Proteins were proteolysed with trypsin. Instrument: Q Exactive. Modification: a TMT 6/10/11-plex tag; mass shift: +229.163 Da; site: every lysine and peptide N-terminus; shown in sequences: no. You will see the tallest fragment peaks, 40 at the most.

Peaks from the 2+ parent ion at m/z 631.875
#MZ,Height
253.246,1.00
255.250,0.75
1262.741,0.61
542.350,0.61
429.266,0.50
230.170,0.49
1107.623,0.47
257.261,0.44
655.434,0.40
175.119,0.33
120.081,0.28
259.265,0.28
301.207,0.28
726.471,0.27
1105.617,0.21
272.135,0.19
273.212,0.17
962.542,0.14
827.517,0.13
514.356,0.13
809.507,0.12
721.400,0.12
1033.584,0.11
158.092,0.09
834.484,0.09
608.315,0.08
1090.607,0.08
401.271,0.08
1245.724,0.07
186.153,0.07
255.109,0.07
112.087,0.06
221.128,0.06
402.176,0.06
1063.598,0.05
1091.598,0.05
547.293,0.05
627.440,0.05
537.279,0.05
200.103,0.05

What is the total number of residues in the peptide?
It contains 9 residues.

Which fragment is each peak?
- 112.09: imm. R-NH3
- 120.08: imm. F
- 158.09: y1-NH3
- 175.12: y1
- 230.17: whole tag
- 272.14: y2-NH3
- 273.21: a1
- 301.21: b1
- 401.27: a2
- 429.27: b2
- 514.36: a3
- 537.28: y4
- 542.35: b3
- 608.32: y5
- 627.44: a4
- 655.43: b4
- 721.40: y6
- 726.47: b5
- 809.51: b6-H2O
- 827.52: b6
- 834.48: y7
- 962.54: y8
- 1262.74: parent

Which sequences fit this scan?
AQLIATFNR [high]

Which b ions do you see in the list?
b1, b2, b3, b4, b5 and b6.

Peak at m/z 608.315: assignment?
Ion: y5. m/z: 608.315. Corresponds to the last 5 residues (ATFNR), charge 1+.